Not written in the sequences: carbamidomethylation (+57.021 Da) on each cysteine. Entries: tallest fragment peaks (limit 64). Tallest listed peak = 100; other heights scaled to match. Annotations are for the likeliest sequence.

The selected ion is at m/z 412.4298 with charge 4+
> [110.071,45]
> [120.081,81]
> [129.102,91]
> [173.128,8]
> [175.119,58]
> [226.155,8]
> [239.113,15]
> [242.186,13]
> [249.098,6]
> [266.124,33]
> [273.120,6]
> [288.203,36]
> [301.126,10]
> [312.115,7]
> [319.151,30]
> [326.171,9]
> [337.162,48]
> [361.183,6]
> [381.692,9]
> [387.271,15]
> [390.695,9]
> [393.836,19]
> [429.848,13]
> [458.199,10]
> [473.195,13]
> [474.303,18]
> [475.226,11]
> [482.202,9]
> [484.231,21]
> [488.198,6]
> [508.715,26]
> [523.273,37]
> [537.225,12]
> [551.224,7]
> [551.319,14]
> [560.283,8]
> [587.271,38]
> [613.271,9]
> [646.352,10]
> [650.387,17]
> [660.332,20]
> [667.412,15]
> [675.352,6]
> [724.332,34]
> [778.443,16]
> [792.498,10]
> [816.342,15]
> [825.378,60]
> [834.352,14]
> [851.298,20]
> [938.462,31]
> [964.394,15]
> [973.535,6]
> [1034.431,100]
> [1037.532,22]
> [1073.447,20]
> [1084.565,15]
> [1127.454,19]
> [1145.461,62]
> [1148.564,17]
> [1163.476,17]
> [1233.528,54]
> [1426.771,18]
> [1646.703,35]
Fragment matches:
175.12 y1 +R
361.18 y3 +AD
475.23 y4 +N
482.20 y8 2+
1034.43 y9 +A
1163.48 y10 +E
266.12 b2 +HQ
337.16 b3 +A
484.23 b4 +F
613.27 b5 +E
851.30 b7 +AE[Cation:Ca]
551.22 b9 2+ +LH
273.12 y2-NH3
458.20 y4-NH3
473.20 y8-H2O 2+
508.72 y9-H2O 2+
1145.46 y10-H2O
249.10 b2-NH3
319.15 b3-H2O
1646.70 precursor
110.07 immonium H
120.08 immonium F
Likeliest peptide: HQAFEAELHANADR with a calcium ion in place of two protons (+37.947 Da) (unlocalised), 90%
Protein match: Spectrin alpha chain, non-erythrocytic 1 (SPTAN1, Q13813) | Observed mass: 1645.690 Da

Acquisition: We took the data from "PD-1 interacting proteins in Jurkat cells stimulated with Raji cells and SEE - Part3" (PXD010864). The biological material was derived from Homo sapiens. Enzyme: trypsin. Measurements were performed with Orbitrap Fusion Lumos as the instrument. Fragment m/z values are singly charged equivalents where a charge could be assigned, and as recorded otherwise.